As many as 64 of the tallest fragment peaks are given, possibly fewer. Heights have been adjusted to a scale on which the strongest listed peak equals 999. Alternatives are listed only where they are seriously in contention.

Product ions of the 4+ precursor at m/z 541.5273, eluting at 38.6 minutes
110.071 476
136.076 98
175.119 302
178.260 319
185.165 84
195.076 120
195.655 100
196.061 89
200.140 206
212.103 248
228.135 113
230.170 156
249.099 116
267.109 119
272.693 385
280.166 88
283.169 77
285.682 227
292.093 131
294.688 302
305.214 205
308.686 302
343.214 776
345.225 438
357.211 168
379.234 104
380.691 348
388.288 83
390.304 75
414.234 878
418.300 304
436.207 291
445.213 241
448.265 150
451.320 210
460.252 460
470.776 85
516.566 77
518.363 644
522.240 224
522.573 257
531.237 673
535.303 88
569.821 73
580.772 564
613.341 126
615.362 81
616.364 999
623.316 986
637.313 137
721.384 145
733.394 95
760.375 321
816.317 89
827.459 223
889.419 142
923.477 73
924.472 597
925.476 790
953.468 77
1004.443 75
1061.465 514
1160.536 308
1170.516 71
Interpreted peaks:
175.119	y(1) +R
345.225	y(3) +VA
460.252	y(4) +D
623.316	y(5) +Y
760.375	y(6) +H
380.691	y(6)^2
889.419	y(7) +E
445.213	y(7)^2
418.300	b(1) +[TMTpro]-I
436.207	y(7)-H2O^2
616.364	b(3)-CH4SO
827.459	b(5)-CH4SO
390.304	a(1)
110.071	H immonium
136.076	Y immonium
305.214	cleaved tag
Putative IDs:
  [TMTpro]-IM[Oxidation]DPNIVGNEHYDVAR (very likely, 90%)
Calculated mass: 2162.0751 Da
Mass error: +2.3 ppm
Matched intensity: 34%
Backbone bonds with an ion: 7 of 15
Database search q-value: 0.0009
Taxon: Mus musculus
Neutral mass: 2162.080 Da
Order taken from the database: M2-N9, V14-A15

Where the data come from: Species sampled: Mus musculus. Sample details: material: heart. Cleavage enzyme: trypsin. Setup: Orbitrap Fusion Lumos, HCD.